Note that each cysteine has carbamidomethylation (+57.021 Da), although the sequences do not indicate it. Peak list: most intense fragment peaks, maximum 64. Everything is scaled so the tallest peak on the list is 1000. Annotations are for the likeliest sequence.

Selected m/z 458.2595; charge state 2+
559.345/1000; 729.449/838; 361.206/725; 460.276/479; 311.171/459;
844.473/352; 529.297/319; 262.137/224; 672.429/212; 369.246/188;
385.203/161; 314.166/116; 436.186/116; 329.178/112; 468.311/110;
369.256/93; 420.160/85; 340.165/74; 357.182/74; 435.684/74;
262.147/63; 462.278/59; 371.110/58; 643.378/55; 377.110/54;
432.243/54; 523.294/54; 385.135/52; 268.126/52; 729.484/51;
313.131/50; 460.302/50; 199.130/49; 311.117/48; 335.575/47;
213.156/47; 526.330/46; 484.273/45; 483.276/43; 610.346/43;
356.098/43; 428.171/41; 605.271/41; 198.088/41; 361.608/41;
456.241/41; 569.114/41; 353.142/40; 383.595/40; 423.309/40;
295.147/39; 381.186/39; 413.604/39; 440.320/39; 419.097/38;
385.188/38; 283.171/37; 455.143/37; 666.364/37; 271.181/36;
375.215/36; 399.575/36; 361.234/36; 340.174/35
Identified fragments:
- y2, 262.137
- y3, 361.206
- y4, 460.276
- y5, 559.345
- y6, 672.429
- y7, 729.449
- y8, 844.473
- b4, 357.182
- b5, 456.241
Candidates: {"ADGIVVVDK": "99%"}
PTMs: none; Calculated mass: 914.5073 Da; Matched intensity: 51%; Backbone bonds with an ion: 7 of 8; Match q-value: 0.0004; Protein's organism: Caulobacter vibrioides; Cleavage: one end was not made by the enzyme

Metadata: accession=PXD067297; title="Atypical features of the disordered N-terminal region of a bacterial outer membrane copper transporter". The sample under study is from Caulobacter vibrioides NA1000. Sample details: strain: NA1000; medium: PYE. The protease used was trypsin. The instrument was timsTOF Pro.